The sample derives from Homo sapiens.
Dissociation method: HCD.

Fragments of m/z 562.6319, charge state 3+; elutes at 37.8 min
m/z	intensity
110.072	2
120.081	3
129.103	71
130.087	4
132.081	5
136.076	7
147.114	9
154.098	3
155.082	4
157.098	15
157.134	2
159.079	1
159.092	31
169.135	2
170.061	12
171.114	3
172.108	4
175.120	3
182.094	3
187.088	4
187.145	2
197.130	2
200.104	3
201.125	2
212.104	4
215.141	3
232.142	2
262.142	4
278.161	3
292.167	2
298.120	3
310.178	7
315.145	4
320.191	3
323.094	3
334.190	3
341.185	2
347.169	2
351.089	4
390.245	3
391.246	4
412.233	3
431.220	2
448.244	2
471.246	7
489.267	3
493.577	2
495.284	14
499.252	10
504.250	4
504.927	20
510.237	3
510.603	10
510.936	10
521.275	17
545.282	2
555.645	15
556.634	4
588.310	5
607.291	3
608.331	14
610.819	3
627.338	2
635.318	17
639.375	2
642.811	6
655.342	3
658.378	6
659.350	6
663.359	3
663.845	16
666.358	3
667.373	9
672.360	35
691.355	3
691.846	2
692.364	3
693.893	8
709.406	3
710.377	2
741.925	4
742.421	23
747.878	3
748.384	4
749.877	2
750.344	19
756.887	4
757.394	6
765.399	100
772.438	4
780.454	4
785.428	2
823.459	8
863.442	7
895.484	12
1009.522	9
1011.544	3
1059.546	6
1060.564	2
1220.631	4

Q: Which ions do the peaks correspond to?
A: [(765.399, "y12 2+"), (129.103, "a2"), (672.360, "y11 2+"), (159.092, "imm(W)"), (750.344, "y6"), (635.318, "y5"), (521.275, "y4"), (663.845, "y11-NH3 2+"), (157.098, "b2"), (608.331, "y10 2+"), (510.936, "y12 3+ iso1"), (510.603, "y12 3+"), (147.114, "y1"), (823.459, "b7"), (136.076, "imm(Y)"), (471.246, "int. WQR"), (310.178, "y2"), (757.394, "y12-NH3 2+ iso1"), (1059.546, "y9"), (130.087, "y1-NH3"), (756.887, "y12-NH3 2+"), (504.250, "y4-NH3"), (315.145, "int. WQ"), (556.634, "precursor-H2O 3+"), (212.104, "int. NP"), (663.359, "y11-H2O 2+"), (412.233, "b7 2+"), (197.130, "int. PV"), (169.135, "int. PV-CO"), (627.338, "b5"), (292.167, "y2-H2O")]

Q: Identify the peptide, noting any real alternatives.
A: GVWQRPVIDNPNYK
Posterior probability: 99%